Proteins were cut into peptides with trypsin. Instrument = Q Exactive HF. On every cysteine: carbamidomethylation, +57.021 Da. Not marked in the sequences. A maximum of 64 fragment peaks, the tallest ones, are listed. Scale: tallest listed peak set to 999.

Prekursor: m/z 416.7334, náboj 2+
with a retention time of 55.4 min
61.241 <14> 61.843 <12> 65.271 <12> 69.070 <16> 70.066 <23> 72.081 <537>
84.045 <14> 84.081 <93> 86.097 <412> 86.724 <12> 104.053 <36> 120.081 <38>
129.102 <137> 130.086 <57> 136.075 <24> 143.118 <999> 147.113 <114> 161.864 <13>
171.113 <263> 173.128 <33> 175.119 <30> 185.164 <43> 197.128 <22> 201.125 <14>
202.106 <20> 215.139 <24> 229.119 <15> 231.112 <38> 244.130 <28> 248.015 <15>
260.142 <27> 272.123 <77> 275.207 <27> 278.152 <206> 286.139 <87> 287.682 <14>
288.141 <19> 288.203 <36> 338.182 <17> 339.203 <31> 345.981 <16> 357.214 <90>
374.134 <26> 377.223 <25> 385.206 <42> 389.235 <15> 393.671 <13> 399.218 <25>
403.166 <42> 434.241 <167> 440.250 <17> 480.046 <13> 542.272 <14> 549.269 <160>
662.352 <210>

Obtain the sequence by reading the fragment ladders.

The precursor ion (m/z 416.7334, charge 2+) has a neutral mass of 831.452 Da.

y series, C-terminal residue first, counted from water plus a proton (19.018):
y1 147.113: +128.095 = K
y2 278.152: +131.039 = M
y3 377.223: +99.071 = V
y4 434.241: +57.018 = G
y5 549.269: +115.028 = D
y6 662.352: +113.083 = L/I
Delta mass, final y ion to intact peptide (MH+): 170.11 = tentatively A + V, or G + L/I, order unknown

From a start of one proton (1.007), the b ions read from the N-terminal end:
b2 171.113: +170.106 = tentatively A + V, or G + L/I, order unknown
b4 399.218: +228.105 = tentatively D + L/I, or E + V, or M + P, or N + N, order unknown

So far the sequence reads [gap 170.106]LDGVMK, with masses in place of the unread parts. L stands for leucine or isoleucine, which have the same mass.

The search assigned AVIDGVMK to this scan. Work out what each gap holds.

AV accounts for the 170.106 gap (calc. 170.106).
Peptide mass: 831.452 Da (calculated).

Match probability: 0.99
Matched peaks:
ion	m/z
immonium V	72.081
immonium K-NH3	84.081
immonium L/I	86.097
immonium M	104.053
y1-H2O	129.102
y1-NH3	130.086
a2	143.118
y1	147.113
b2	171.113
internal-ID-CO	201.125
internal-ID	229.119
y2-H2O	260.142
internal-DGV	272.123
y2	278.152
internal-IDG	286.139
y3	377.223
internal-VIDG	385.206
b4	399.218
internal-DGVM	403.166
y4	434.241
y5	549.269
y6	662.352